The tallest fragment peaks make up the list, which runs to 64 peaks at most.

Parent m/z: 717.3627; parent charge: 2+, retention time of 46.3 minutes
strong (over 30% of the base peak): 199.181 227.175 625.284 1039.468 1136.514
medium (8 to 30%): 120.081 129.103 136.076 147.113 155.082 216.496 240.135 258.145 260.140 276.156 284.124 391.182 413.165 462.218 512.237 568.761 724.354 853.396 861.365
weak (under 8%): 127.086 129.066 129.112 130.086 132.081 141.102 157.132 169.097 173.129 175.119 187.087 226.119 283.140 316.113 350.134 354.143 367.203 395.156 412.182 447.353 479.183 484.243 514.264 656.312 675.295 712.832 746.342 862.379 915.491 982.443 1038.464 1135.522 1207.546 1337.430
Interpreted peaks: 127.09 -> PG-CO internal | 129.10 -> y1-H2O+ | 130.09 -> y1-NH3+ | 136.08 -> imm Y | 141.10 -> AP-CO internal | 147.11 -> y1+ | 155.08 -> PG internal | 169.10 -> AP internal | 199.18 -> a2+ | 226.12 -> APG internal | 227.18 -> b2+ | 258.15 -> y2-H2O+ | 276.16 -> y2+ | 284.12 -> PGQ(deam) internal | 316.11 -> GQ(deam)E internal | 350.13 -> YAD internal | 391.18 -> y3+ | 413.17 -> PGQ(deam)E internal | 462.22 -> y4+ | 512.24 -> PGQ(deam)EV internal | 568.76 -> y10++ | 625.28 -> y5+ | 724.35 -> y6+ | 853.40 -> y7+ | 982.44 -> y8+ | 1039.47 -> y9+ | 1136.51 -> y10+ | 1207.55 -> y11+
Assignment: LLAPGQ(deam)EVYADEK (confidence 99%)
Formula: C64H100N14O23 | Precursor error: +1.6 ppm | Bonds covered: 11 of 12 | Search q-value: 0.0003 | Source protein: Mucin-2 (Fcgbpl1, E9PVG8) | Position in protein: 391-403 | Residues whose order the peaks leave open: none

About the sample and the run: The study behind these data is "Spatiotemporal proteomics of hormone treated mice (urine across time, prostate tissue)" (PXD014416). Derived from Mus musculus. Recorded for this sample: material: prostate; treatment: untreated; time: 8 weeks. Digestion enzyme: trypsin. Mass spectrometer: Q Exactive. Fragmentation method: HCD.